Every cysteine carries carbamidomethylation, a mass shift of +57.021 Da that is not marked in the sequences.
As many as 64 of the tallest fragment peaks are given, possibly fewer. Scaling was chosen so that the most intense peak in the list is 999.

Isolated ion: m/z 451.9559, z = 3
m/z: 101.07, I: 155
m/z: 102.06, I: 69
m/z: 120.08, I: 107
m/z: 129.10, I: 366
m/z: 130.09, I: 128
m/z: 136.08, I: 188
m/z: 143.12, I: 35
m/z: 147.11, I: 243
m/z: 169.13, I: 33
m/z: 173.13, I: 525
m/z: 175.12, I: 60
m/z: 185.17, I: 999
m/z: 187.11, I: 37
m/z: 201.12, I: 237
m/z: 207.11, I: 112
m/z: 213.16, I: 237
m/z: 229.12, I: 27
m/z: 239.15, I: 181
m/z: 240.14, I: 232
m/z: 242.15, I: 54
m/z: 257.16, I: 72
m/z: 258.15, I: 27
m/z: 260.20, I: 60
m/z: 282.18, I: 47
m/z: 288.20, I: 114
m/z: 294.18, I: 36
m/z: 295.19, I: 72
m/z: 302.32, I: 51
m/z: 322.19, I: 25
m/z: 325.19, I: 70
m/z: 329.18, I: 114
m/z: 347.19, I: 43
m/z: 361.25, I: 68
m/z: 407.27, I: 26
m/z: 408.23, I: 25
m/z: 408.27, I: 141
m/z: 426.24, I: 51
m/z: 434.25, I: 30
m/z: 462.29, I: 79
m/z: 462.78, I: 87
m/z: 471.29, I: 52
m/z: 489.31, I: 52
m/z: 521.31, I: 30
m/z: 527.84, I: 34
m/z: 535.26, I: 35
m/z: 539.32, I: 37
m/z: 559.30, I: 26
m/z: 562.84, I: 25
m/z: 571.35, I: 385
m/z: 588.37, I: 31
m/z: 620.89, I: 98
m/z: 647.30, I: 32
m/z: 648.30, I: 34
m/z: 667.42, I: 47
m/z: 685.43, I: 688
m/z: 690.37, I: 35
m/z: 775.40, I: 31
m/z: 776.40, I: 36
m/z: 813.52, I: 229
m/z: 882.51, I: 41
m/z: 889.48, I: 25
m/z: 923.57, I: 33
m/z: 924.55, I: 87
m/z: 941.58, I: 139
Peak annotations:
  101.07 imm Q
  129.10 y1-H2O
  130.09 y1-NH3
  147.11 y1
  173.13 internal SI-CO
  185.17 a2
  187.11 internal VS
  201.12 internal SI
  213.16 b2
  242.15 internal IQ
  257.16 internal QK
  260.20 y2
  282.18 b3-H2O
  325.19 internal PVQ
  329.18 internal SIQ
  361.25 y3
  407.27 y7++
  426.24 internal PVQT
  462.29 y8-H2O++
  462.78 y8-NH3++
  471.29 y8++
  489.31 y4
  527.84 y9++
  539.32 b10-NH3++
  562.84 y10-NH3++
  571.35 y10++
  588.37 y5
  620.89 y11++
  667.42 y6-H2O
  685.43 y6
  813.52 y7
  923.57 y8-H2O
  924.55 y8-NH3
  941.58 y8
Best candidate: LVSIQKPVQTLK (0.99)
Modifications: none | Formula: C62H112N16O17 | Intensity explained: 74% | Organism: Bos taurus | Observed mass: 1352.846 Da

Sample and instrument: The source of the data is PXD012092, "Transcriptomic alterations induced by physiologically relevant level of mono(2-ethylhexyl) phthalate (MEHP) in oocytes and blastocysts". Source species: Bos taurus. The study tests whether a physiologically relevant residual level of MEHP (20 nM) during in vitro maturation of bovine oocytes alters the oocytes and the blastocysts derived from them. The oocytes were matured with or without MEHP for 22 h, and a feasibility proteomic comparison was made on pools of 200 mature oocytes per group (control and MEHP). Sample conditions: material: in vitro matured oocytes (pool of 200). The protease used was trypsin. Instrument | Q Exactive.